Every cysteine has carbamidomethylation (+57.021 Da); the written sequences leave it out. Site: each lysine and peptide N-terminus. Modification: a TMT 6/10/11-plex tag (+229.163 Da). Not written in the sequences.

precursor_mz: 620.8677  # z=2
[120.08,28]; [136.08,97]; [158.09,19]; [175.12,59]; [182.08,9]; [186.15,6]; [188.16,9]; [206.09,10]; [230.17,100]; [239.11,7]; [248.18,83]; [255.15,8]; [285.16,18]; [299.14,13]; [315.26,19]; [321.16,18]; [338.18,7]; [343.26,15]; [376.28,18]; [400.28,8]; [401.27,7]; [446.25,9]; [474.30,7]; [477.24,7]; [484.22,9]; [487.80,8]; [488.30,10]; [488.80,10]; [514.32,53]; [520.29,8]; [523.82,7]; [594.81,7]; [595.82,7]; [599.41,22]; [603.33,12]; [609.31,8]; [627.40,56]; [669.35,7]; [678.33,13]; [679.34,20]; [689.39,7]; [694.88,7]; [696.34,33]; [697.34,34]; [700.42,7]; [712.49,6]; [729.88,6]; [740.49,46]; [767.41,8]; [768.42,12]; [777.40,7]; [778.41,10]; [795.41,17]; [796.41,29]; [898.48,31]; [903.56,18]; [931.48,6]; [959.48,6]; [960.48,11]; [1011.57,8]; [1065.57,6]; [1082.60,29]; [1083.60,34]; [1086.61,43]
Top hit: IGNLLYYR - firm, 99%
Chemical formula: C56[13C]4H94N13[15N]O14
Theoretical neutral mass: 1239.7178 Da
Intensity explained: 48%
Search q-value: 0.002
Protein's organism: Homo sapiens
Measured neutral mass: 1239.721 Da
Assigned peaks: 175.12 [y1] | 338.18 [y2] | 898.48 [y7] | 343.26 [b1] | 400.28 [b2] | 514.32 [b3] | 627.40 [b4] | 740.49 [b5] | 903.56 [b6] | 158.09 [y1-17] | 321.16 [y2-17] | 484.22 [y3-17] | 315.26 [a1] | 599.41 [a4] | 712.49 [a5] | 285.16 [int GNL] | 136.08 [Y immonium] | 230.17 [whole tag]

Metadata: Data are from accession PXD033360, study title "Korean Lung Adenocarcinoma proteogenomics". Organism(s): Homo sapiens. Recorded for this sample: material: lung tissue; clinical group: never-smoker lung adenocarcinoma without EGFR or ALK alteration; extract: tryptic peptides, high-pH reversed-phase fraction, global proteome; fraction: 2. Protease used: trypsin. Run on Q Exactive, fragmented with HCD.